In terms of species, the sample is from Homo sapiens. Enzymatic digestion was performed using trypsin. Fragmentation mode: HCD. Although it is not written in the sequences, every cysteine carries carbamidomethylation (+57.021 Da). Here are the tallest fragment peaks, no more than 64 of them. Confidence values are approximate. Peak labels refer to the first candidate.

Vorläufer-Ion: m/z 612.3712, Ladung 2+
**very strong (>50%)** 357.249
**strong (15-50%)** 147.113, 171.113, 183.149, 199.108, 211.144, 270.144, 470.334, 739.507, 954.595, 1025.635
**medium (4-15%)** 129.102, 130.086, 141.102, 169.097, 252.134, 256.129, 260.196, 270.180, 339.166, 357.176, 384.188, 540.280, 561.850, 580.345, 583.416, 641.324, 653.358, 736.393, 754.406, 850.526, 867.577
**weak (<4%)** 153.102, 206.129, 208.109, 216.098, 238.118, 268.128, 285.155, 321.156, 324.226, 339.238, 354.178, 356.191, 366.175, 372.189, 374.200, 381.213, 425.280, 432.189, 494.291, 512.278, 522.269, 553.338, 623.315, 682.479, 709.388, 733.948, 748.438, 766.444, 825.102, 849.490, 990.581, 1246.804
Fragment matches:
147.113,y1
260.196,y2
357.249,y3
470.334,y4
583.416,y5
682.479,y6
739.507,y7
954.595,y9
1025.635,y10
561.850,y11++
199.108,b2
270.144,b3
357.176,b4
641.324,b7
754.406,b8
129.102,y1-H2O
130.086,y1-NH3
339.238,y3-H2O
553.338,y11-NH3++
252.134,b3-H2O
339.166,b4-H2O
623.315,b7-H2O
736.393,b8-H2O
171.113,a2
141.102,internal PA-CO
169.097,internal PA
183.149,internal LP-CO
211.144,internal LP
216.098,internal SQ
238.118,internal PAS-H2O
256.129,internal PAS
270.180,internal GVI
285.155,internal QGV
324.226,internal ILP
372.189,internal SQGV
384.188,internal PASQ
540.280,internal PASQGV
Possible peptides:
1) TPASQGVILPIK - firm, 99%
Mods: none; Precursor mass error: -0.6 ppm; Intensity explained: 87%; Protein match: Cerberus (CER1, O95813)